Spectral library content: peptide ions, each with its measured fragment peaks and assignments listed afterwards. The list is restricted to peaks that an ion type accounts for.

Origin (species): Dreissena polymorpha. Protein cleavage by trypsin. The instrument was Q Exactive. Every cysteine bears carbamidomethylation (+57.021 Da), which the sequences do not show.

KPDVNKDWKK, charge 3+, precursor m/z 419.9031
129.10	100	y1-H2O
130.09	19	y1-NH3
147.11	22	y1
159.09	4	imm. W
275.21	7	y2
312.16	4	int PDV
461.29	4	y3
556.80	4	y9-NH3^2
565.30	13	y9^2
576.32	5	y4
1032.55	6	y8
Reliability: confident

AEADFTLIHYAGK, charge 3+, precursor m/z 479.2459
102.06	46	imm. E
110.07	15	imm. H
120.08	81	imm. F
129.10	9	y1-H2O
130.09	5	y1-NH3
136.08	2	imm. Y
147.11	5	y1
159.08	6	int AD-CO
173.09	100	a2
183.08	2	b2-H2O
186.12	3	y2-H2O
187.07	10	int AD
187.14	8	int TL-CO
201.09	49	b2
204.13	18	y2
215.14	3	int TL
221.13	8	int FT-CO
231.11	8	int FT-H2O
235.11	28	int YA
249.12	6	int FT
251.15	9	int IH
263.10	9	int DF
273.13	9	int HY-CO
275.17	15	y3
288.15	3	y5^2
301.13	19	int HY
334.14	3	int ADF
344.69	2	y6^2
346.14	11	int DFT-H2O
364.15	3	int DFT
364.23	9	int LIH
372.17	3	int HYA
401.23	2	y7^2
414.21	10	int IHY
429.19	3	int HYAG
435.19	3	int ADFT
438.23	28	y4
451.76	7	y8^2
465.28	3	int TLIH
485.25	3	int IHYA
525.29	2	y9^2
527.30	2	int LIHY
575.29	36	y5
688.38	26	y6
801.46	19	y7
902.51	21	y8
Reliability: confident

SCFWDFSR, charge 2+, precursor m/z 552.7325
112.09	4	imm. R-NH3
120.08	91	imm. F
133.04	9	imm. C(cam)
158.09	8	y1-NH3
159.09	18	imm. W
175.12	40	y1
220.08	19	a2
235.11	5	int FS
245.12	12	y2-NH3
248.07	59	b2
262.15	8	y2
280.11	13	int CF-CO
302.11	4	int WD
306.16	5	int FW-CO
308.11	3	int CF
334.16	3	int FW
392.19	5	y3-NH3
409.22	58	y3
449.18	5	int FWD
524.25	44	y4
710.32	78	y5
840.37	4	y6-NH3
857.39	100	y6
Reliability: confident

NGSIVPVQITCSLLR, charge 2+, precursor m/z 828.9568
172.07	10	b2
175.12	9	y1
231.11	3	a3
241.09	34	b3-H2O
259.10	15	b3
288.20	3	y2
325.19	6	int PVQ
354.18	27	b4-H2O
372.19	9	b4
438.27	1	int PVQI
454.23	3	b5-NH3
471.26	3	b5
593.83	3	y10^2
749.40	6	y6
862.48	5	y7
990.54	9	y8
1089.61	4	y9
1169.64	2	y10-NH3
1186.66	100	y10
1285.73	16	y11
1398.80	3	y12
Reliability: confident

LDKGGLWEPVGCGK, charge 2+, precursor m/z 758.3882
129.10	87	y1-H2O
130.09	5	y1-NH3
147.11	8	y1
159.09	6	imm. W
169.13	4	int PV-CO
186.12	7	y2-H2O
197.13	4	int PV
201.12	6	a2
204.13	20	y2
218.06	2	int GC
228.13	5	int GGL
229.12	5	b2
244.13	14	int DK
254.15	2	int PVG
339.20	2	b3-H2O
356.23	6	int KGGL
364.16	13	y3
396.22	5	b4-H2O
414.18	4	int PVGC
414.24	7	b4
421.19	45	y4
453.25	2	b5-H2O
471.26	10	b5
520.25	6	y5
556.34	6	a6
566.33	2	b6-H2O
584.34	10	b6
617.31	100	y6
644.33	17	y12^2
701.84	6	y13^2
728.34	15	y7-H2O
742.42	2	a7
746.35	13	y7
770.41	6	b7
881.46	3	b8-H2O
899.46	8	b8
932.43	28	y8
1045.51	7	y9
1102.54	8	y10
1159.56	21	y11
1287.65	4	y12
Reliability: confident